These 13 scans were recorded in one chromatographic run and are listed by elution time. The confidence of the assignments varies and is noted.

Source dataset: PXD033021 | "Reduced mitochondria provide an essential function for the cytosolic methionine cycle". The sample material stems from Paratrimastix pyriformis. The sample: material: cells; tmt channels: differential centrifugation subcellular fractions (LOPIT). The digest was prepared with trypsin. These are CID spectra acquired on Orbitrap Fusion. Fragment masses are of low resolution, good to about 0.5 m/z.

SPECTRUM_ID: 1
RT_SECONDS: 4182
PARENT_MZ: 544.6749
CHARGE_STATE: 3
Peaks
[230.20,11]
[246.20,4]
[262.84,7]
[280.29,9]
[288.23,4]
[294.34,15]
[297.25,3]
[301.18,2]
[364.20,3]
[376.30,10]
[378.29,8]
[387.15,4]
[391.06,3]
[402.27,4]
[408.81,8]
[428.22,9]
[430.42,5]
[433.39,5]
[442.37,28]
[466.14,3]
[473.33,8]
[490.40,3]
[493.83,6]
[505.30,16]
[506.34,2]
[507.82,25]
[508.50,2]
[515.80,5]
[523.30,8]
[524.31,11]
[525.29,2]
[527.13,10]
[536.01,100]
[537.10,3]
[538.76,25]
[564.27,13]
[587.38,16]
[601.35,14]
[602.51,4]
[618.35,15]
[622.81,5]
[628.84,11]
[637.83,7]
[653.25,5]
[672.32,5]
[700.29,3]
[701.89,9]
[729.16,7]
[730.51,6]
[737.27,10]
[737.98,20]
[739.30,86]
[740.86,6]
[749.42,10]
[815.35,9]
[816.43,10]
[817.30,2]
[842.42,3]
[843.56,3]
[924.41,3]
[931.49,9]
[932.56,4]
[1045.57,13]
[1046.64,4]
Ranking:
1. (tmt)-K(tmt)PAQMLQ(deam)K(tmt) (prob. 0.99)
Calculated monoisotopic mass: 1631.0049 Da | Neutral mass: 1631.003 Da | Residues the ladder does not order: P2-A3
Annotation: 294.34 (b1++), 376.30 (y1), 378.29 (b3++), 442.37 (b4++), 505.30 (y2), 506.34 (y2 iso1), 507.82 (b5++), 523.30 (y7++), 538.76 (p-H2O+++), 564.27 (b6++), 587.38 (b1), 601.35 (y3-NH3), 602.51 (y3-NH3 iso1), 618.35 (y3), 628.84 (b7++), 749.42 (y4), 931.49 (y6-NH3), 932.56 (y6-NH3 iso1), 1045.57 (y7), 1046.64 (y7 iso1)

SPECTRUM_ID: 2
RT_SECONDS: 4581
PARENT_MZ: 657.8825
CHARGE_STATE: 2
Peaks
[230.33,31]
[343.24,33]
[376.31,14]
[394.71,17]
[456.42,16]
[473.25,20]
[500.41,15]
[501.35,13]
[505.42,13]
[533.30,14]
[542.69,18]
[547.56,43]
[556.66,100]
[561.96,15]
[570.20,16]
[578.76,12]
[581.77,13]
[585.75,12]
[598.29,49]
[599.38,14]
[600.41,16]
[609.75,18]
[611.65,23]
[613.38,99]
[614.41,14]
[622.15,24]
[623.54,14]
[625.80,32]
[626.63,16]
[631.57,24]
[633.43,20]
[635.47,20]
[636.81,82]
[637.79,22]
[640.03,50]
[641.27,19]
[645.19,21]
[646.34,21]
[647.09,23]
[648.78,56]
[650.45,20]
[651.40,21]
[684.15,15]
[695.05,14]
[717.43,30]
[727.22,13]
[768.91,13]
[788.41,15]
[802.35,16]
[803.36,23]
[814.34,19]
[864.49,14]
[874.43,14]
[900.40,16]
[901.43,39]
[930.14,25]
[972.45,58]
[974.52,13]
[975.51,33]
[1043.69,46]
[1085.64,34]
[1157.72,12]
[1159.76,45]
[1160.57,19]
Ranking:
1. (tmt)-LASSEAAALPR (prob. 0.99)
Calculated monoisotopic mass: 1313.7506 Da | Neutral mass: 1313.750 Da | Termini: one end was not made by the enzyme | Residues the ladder does not order: A7-L9, P10-R11
Annotation: 343.24 (b1), 473.25 (a3), 598.29 (y6), 599.38 (y6 iso1), 648.78 (p-H2O++), 717.43 (b5), 727.22 (y7), 788.41 (b6), 814.34 (y8), 901.43 (y9), 972.45 (y10), 1043.69 (b9)

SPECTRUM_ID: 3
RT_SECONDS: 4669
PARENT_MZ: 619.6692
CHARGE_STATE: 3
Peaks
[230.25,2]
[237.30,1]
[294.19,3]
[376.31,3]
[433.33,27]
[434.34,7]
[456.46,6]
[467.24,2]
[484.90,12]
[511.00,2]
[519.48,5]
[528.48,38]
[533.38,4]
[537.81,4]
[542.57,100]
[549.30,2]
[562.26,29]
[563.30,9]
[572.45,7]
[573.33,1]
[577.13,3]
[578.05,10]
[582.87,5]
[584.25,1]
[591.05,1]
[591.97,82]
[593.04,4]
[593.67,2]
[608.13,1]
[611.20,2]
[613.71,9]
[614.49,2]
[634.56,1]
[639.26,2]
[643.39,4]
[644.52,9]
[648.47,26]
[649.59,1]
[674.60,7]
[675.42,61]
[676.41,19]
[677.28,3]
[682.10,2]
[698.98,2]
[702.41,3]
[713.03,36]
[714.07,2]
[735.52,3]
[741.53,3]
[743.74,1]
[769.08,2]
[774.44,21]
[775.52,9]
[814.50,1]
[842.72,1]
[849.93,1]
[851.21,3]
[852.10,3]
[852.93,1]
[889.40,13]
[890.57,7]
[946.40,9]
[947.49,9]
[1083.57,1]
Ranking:
1. (tmt)-AAAEAMN(deam)GHVLEGK(tmt) (prob. 0.70)
2. something unlisted (prob. 0.30)
Neutral mass: 1855.986 Da
Annotation: 376.31 (y1), 433.33 (y2), 434.34 (y2 iso1), 456.46 (y6++), 484.90 (y7++), 542.57 (y8++ or b9++), 562.26 (y3), 563.30 (y3 iso1), 572.45 (b4), 573.33 (b4 iso1), 582.87 (b10-H2O++), 591.97 (b10++), 613.71 (p-H2O+++), 648.47 (b11++), 675.42 (y4), 676.41 (y4 iso1), 713.03 (b12++), 741.53 (b13++), 774.44 (y5 or b6), 889.40 (b7), 890.57 (b7 iso1), 946.40 (b8)

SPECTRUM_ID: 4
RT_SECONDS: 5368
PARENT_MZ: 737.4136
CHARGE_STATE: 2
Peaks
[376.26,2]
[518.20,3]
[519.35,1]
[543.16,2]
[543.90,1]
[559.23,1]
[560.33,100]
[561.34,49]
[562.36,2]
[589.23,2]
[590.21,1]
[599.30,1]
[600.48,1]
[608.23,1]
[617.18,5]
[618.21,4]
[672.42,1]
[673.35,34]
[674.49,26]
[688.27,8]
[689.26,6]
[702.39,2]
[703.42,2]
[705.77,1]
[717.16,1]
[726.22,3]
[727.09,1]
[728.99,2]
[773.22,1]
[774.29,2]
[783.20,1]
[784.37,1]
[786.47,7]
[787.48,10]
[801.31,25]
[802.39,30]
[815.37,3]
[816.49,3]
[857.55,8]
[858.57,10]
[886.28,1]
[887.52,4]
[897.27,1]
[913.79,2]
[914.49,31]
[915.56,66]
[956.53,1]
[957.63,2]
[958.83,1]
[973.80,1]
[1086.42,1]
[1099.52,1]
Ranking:
1. VC(cam)EEVAIIPSK(tmt) (prob. 0.99)
Calculated monoisotopic mass: 1472.8112 Da | Neutral mass: 1472.813 Da | Residues the ladder does not order: V1-E4, P9-K11
Annotation: 518.20 (b4), 519.35 (b4 iso1), 560.33 (y3), 561.34 (y3 iso1), 589.23 (a5), 617.18 (b5), 673.35 (y4), 688.27 (b6), 786.47 (y5), 801.31 (b7), 857.55 (y6), 914.49 (b8)

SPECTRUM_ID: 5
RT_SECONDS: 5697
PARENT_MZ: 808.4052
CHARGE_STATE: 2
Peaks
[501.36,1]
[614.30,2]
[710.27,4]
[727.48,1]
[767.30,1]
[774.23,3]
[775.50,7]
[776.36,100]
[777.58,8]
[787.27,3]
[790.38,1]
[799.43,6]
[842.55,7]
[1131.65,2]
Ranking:
1. (tmt)-ASLIIDC(cam)EYM(ox)R (prob. 0.90)
Calculated monoisotopic mass: 1614.7949 Da | Neutral mass: 1614.796 Da | Termini: one end was not made by the enzyme | Residues the ladder does not order: A1-L3, Y9-R11
Annotation: 501.36 (b3), 614.30 (y4), 727.48 (b5), 774.23 (y5), 799.43 (p-H2O++), 842.55 (b6), 1131.65 (b8)

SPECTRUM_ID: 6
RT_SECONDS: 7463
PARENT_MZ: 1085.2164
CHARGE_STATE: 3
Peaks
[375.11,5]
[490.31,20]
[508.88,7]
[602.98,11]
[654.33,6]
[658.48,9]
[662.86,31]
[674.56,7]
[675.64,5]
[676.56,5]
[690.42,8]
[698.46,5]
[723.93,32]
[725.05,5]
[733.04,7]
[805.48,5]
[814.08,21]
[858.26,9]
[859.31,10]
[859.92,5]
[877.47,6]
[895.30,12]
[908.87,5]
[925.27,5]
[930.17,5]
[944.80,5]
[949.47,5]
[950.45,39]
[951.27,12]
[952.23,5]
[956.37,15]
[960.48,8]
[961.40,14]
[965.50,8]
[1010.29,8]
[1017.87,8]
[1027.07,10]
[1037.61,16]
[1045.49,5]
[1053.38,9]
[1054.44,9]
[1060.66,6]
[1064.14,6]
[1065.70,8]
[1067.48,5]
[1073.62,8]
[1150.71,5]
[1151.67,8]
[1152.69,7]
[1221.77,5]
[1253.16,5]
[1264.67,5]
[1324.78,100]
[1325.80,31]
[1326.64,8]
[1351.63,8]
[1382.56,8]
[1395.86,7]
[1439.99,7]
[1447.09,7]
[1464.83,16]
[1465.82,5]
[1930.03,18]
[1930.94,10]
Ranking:
1. (tmt)-M(ox)IIANATGC(cam)SSIYSGSAPW(kyn)SPYTVNK(tmt) (prob. 0.90)
Calculated monoisotopic mass: 3252.6201 Da | Neutral mass: 3252.627 Da | Residues the ladder does not order: M1-A4, N5-A6, G8-S10, G15-S16, P18-W19, P21-Y22, T23-K26
Annotation: 490.31 (y2 or b2), 662.86 (y9++), 674.56 (b4), 690.42 (y4), 698.46 (y10++), 814.08 (y13++), 858.26 (b14++), 859.31 (b6), 877.47 (b15-H2O++), 895.30 (y14++), 930.17 (b16++), 950.45 (y6), 951.27 (y6 iso1), 956.37 (b17-H2O++), 960.48 (b7), 965.50 (b17++), 1037.61 (y7), 1264.67 (b10), 1324.78 (y9), 1325.80 (y9 iso1), 1351.63 (b11), 1382.56 (y24++ or b24++), 1395.86 (y10), 1464.83 (b12), 1930.03 (b17), 1930.94 (b17 iso1)

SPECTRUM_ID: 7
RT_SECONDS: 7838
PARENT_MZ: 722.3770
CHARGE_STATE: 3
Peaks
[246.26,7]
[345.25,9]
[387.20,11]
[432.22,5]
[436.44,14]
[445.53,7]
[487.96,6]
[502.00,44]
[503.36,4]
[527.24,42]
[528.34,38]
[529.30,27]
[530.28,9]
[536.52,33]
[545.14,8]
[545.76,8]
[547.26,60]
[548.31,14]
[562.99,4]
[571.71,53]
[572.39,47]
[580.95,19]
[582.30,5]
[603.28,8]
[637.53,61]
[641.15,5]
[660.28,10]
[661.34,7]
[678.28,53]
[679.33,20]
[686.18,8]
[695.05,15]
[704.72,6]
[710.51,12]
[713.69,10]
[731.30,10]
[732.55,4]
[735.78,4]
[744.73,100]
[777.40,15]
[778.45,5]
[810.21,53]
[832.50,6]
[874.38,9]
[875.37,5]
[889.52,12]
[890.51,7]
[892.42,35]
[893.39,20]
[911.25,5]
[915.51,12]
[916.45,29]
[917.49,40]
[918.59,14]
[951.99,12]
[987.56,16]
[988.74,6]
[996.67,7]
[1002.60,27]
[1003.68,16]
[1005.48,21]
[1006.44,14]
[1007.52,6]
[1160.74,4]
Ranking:
1. (tmt)-EMIQTGISAIDVMN(deam)SVAR (prob. 0.95)
Calculated monoisotopic mass: 2164.1071 Da | Neutral mass: 2164.109 Da | Residues the ladder does not order: E1-I3, S8-A9, A17-R18
Annotation: 246.26 (y2), 345.25 (y3), 432.22 (y4), 502.00 (b7++), 503.36 (y9++), 547.26 (y5), 548.31 (y5 iso1), 571.71 (b9-H2O++), 580.95 (b9++), 582.30 (y11++), 603.28 (b3), 637.53 (b10++), 660.28 (y6-H2O), 678.28 (y6), 679.33 (y6 iso1), 695.05 (b11++), 731.30 (b4), 744.73 (b12++), 777.40 (y7), 778.45 (y7 iso1), 810.21 (b13++), 832.50 (b5), 874.38 (y8-H2O), 889.52 (b6), 890.51 (b6 iso1), 892.42 (y8), 893.39 (y8 iso1), 1002.60 (b7), 1003.68 (b7 iso1), 1005.48 (y9), 1006.44 (y9 iso1), 1160.74 (b9)

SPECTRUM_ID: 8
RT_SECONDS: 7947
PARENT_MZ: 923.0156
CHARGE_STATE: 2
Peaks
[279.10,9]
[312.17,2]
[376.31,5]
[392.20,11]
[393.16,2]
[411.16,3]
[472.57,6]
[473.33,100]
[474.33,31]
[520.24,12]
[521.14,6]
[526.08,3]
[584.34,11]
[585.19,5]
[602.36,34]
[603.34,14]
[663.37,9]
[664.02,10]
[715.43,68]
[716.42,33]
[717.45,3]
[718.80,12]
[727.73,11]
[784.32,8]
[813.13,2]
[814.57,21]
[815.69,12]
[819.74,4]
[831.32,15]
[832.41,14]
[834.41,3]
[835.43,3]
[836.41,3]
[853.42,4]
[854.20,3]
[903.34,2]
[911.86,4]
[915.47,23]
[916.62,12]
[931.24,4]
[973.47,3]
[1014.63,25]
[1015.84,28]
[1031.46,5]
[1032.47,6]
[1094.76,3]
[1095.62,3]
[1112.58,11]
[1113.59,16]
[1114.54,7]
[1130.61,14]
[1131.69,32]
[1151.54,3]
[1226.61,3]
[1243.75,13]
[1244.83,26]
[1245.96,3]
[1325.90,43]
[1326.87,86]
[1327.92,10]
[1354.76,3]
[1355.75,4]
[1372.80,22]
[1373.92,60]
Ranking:
1. DYLQPDVVTVLEPK(tmt) (prob. 0.99)
Calculated monoisotopic mass: 1844.0134 Da | Neutral mass: 1844.017 Da | Residues the ladder does not order: D1-Y2, P5-V7
Annotation: 279.10 (b2), 376.31 (y1), 392.20 (b3), 393.16 (b3 iso1), 473.33 (y2), 474.33 (y2 iso1), 520.24 (b4), 584.34 (y3-H2O), 585.19 (y3-H2O iso1), 602.36 (y3), 603.34 (y3 iso1), 663.37 (y10++), 715.43 (y4), 716.42 (y4 iso1), 727.73 (y11++), 814.57 (y5), 815.69 (y5 iso1), 831.32 (b7), 915.47 (y6), 916.62 (y6 iso1), 1014.63 (y7), 1031.46 (b9), 1095.62 (y8-H2O), 1112.58 (b10-H2O), 1113.59 (b10-NH3 or y8), 1130.61 (b10), 1226.61 (b11-NH3), 1243.75 (b11), 1325.90 (y10), 1354.76 (b12-H2O), 1355.75 (b12-NH3), 1372.80 (b12)

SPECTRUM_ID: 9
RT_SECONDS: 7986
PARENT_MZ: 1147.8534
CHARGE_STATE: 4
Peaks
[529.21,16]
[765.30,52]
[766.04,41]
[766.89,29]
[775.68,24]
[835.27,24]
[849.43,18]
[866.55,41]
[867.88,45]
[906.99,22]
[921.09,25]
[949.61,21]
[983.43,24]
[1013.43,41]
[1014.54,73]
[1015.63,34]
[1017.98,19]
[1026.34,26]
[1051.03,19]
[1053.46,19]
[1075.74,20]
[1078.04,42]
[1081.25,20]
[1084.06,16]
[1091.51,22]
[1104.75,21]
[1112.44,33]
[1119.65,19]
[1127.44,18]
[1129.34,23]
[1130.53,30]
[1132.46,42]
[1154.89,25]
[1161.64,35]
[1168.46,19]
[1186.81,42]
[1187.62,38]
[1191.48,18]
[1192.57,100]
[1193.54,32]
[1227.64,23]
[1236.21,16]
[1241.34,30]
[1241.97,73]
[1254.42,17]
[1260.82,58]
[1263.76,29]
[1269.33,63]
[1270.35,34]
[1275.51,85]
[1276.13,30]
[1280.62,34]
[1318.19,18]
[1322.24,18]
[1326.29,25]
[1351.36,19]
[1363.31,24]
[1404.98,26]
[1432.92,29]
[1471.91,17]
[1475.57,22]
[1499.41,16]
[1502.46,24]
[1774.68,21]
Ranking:
1. (tmt)-LHALDAQPALRPVINGPNTLGC(cam)IC(cam)QGYSNTIFTPEYK(tmt) picked at isotope +1 (prob. 0.70)
2. (tmt)-LHALDAQPALRPVIN(deam)GPNTLGC(cam)IC(cam)QGYSNTIFTPEYK(tmt) (prob. 0.10)
3. something unlisted (prob. 0.20)
Neutral mass: 4587.384 Da (M+1 peak)
Annotation for the first candidate: 765.30 (y4), 849.43 (y5-NH3), 866.55 (y5), 1013.43 (y6), 1104.75 (b19++), 1154.89 (b30+++), 1161.64 (b20++), 1192.57 (b31+++), 1227.64 (y8), 1241.34 (y19++ or b32+++), 1260.82 (b22-H2O++), 1326.29 (b23++), 1404.98 (b36+++)

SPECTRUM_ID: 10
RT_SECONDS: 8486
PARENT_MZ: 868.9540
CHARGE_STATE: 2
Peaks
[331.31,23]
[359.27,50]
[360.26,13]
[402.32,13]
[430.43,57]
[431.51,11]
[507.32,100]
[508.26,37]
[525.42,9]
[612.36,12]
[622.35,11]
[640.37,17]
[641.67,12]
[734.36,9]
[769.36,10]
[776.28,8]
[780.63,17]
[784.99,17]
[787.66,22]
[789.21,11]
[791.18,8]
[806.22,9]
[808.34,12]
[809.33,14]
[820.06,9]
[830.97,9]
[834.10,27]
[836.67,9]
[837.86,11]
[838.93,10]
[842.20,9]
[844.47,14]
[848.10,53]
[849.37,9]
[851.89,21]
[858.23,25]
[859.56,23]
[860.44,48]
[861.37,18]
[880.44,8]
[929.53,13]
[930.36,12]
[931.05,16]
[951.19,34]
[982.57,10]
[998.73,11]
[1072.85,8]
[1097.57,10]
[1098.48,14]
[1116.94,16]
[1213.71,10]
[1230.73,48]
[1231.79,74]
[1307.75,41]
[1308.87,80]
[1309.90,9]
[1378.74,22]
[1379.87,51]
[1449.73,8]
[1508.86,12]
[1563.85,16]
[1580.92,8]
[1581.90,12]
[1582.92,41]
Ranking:
1. (tmt)-EAPIFAAWDFANR (prob. 0.99)
Calculated monoisotopic mass: 1735.8885 Da | Neutral mass: 1735.893 Da | Termini: one end was not made by the enzyme | Residues the ladder does not order: P3-I4, A11-R13
Annotation: 331.31 (a1), 359.27 (b1), 360.26 (y3), 402.32 (a2), 430.43 (b2), 431.51 (b2 iso1), 507.32 (y4), 508.26 (y4 iso1), 612.36 (a4), 622.35 (y5), 640.37 (b4), 787.66 (b5), 808.34 (y6), 860.44 (p-H2O++), 929.53 (b7), 1097.57 (y9), 1230.73 (b9), 1307.75 (y11), 1378.74 (y12)

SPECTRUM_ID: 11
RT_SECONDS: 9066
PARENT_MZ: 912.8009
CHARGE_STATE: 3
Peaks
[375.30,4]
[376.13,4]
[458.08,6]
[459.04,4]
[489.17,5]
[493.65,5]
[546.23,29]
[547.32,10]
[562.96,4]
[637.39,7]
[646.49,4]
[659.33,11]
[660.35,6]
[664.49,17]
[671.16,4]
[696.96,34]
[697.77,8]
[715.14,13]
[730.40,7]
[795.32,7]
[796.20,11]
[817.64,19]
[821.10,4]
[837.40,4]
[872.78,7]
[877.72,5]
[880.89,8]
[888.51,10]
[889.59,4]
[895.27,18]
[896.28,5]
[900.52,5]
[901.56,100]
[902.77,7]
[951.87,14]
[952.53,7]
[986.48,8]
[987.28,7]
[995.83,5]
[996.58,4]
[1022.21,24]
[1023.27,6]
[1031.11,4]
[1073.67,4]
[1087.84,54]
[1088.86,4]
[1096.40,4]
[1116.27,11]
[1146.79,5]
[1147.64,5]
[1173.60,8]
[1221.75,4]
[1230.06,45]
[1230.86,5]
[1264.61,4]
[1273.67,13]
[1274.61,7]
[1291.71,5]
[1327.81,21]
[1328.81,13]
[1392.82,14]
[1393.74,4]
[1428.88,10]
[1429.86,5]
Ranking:
1. (tmt)-DLPC(cam)SIASSM(ox)TPDQVASALGNLSR picked at isotope +1 (prob. 0.90)
Calculated monoisotopic mass: 2734.3469 Da | Neutral mass: 2735.381 Da (M+1 peak) | Residues the ladder does not order: D1-A7, S9-M10, P12-V15, L22-R24
Annotation: 375.30 (y3), 489.17 (y4), 546.23 (y5), 547.32 (y5 iso1), 659.33 (y6), 664.49 (y13++), 715.14 (y14++), 730.40 (y7), 817.64 (y8), 888.51 (y9), 889.59 (y9 iso1), 986.48 (b7), 1073.67 (b8), 1327.81 (y13), 1328.81 (y13 iso1), 1428.88 (y14), 1429.86 (y14 iso1)

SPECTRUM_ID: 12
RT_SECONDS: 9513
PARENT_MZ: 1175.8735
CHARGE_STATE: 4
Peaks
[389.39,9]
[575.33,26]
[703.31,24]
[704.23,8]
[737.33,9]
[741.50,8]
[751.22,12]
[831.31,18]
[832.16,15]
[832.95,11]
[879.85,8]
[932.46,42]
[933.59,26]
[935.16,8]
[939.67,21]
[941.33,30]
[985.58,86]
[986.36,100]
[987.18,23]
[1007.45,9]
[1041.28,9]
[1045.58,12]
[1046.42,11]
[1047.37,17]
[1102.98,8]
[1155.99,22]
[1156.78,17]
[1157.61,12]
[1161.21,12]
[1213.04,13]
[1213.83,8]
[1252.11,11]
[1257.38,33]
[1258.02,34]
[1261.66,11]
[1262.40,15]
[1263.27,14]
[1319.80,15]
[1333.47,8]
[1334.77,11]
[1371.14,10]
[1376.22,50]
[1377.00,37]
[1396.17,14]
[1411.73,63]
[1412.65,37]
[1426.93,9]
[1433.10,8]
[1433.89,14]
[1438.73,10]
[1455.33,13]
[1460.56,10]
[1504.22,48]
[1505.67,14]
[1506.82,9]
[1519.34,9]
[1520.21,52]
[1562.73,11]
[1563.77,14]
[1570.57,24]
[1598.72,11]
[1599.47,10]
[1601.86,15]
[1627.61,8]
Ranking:
1. (tmt)-APILITTPMVQ(deam)SMK(tmt)PGSVIVDLASETGGNC(cam)QLTQQGETIR (prob. 0.50)
2. (tmt)-APILITTPMVQSMK(tmt)PGSVIVDLASETGGNC(cam)Q(deam)LTQQGETIR (prob. 0.15)
3. (tmt)-APILITTPMVQSMK(tmt)PGSVIVDLASETGGN(deam)C(cam)QLTQQGETIR (prob. 0.10)
4. something unlisted (prob. 0.25)
These differ only in where the modification sits.
Neutral mass: 4699.465 Da
Annotation for the first candidate: 389.39 (y3), 575.33 (y5), 703.31 (y6), 704.23 (y6 iso1), 737.33 (b5), 831.31 (y7), 932.46 (y8), 933.59 (y8 iso1), 939.67 (b7), 986.36 (b14++), 1045.58 (y9), 1102.98 (y29+++), 1262.40 (b20++), 1319.80 (b21++), 1333.47 (y11), 1376.22 (b22++), 1411.73 (b23++), 1455.33 (b24++), 1520.21 (b25++), 1570.57 (b26++), 1598.72 (b27++), 1627.61 (b28++)

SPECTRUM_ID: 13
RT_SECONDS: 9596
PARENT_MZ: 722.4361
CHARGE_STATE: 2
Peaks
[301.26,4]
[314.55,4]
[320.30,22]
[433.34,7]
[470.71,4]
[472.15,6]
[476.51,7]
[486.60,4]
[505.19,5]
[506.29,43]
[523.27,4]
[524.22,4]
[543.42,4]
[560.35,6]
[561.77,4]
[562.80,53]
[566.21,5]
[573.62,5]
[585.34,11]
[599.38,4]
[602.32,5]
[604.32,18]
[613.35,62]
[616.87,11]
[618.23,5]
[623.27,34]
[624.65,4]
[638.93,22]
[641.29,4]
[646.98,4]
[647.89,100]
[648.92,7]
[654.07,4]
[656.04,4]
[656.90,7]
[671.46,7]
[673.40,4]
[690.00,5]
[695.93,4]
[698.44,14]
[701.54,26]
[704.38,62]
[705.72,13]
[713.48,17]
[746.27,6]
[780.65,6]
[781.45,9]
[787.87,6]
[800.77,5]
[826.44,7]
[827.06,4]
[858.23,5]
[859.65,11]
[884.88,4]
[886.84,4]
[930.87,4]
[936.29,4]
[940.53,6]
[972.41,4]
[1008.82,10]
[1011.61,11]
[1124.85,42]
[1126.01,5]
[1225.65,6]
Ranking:
1. (tmt)-ELLIQNAITSL (prob. 0.99)
Calculated monoisotopic mass: 1442.8547 Da | Neutral mass: 1442.858 Da | Termini: one end was not made by the enzyme | Residues the ladder does not order: E1-L3, T9-L11
Annotation: 320.30 (y3), 433.34 (y4), 585.34 (b3), 698.44 (b4), 713.48 (p-H2O++), 826.44 (b5), 859.65 (y8), 940.53 (b6), 1011.61 (b7), 1124.85 (b8), 1126.01 (b8 iso1)